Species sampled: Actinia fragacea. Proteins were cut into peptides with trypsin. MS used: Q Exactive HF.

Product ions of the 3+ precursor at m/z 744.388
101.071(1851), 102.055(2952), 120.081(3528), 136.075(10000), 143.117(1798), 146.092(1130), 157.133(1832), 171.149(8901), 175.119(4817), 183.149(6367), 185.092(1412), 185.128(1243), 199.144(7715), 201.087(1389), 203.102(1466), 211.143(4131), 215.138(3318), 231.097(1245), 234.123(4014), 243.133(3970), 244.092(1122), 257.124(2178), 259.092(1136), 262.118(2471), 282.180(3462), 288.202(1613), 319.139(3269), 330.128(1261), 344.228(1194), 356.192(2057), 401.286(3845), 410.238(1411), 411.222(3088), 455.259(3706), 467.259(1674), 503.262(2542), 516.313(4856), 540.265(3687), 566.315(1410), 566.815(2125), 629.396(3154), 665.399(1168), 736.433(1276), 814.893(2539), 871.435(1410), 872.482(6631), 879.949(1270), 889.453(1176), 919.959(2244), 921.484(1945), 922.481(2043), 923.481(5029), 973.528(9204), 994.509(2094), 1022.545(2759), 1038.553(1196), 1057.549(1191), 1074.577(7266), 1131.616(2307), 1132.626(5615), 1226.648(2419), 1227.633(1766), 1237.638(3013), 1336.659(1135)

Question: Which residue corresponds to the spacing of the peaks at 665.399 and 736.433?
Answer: Observed difference: 71.034. Matching residue: alanine (A). Residue mass: 71.037.

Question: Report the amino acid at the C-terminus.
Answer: The residue is arginine (R).

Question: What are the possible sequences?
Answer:
- VVAGQPLAEEYTTENLDLIR (very strong)

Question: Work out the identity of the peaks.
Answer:
101.071 imm(Q)
102.055 imm(E)
136.075 imm(Y)
157.133 internal LA-CO
171.149 a(2)
175.119 y(1)
183.149 internal PL-CO
185.092 internal TT-H2O
185.128 internal LA
199.144 b(2)
201.087 internal AE
203.102 internal TT
211.143 internal PL
231.097 internal TE
244.092 internal EN
257.124 internal AGQ
259.092 internal EE
282.180 internal PLA
288.202 y(2)
330.128 internal AEE
356.192 internal VAGQ
401.286 y(3)
410.238 internal QPLA
411.222 internal PLAE
455.259 b(5)
516.313 y(4)
540.265 internal PLAEE
629.396 y(5)
665.399 b(7)
736.433 b(8)
872.482 y(7)
879.949 y(15)-H2O^2+
973.528 y(8)
994.509 b(10)
1057.549 y(9)-NH3
1074.577 y(9)
1237.638 y(10)

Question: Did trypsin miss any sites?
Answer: No site was missed.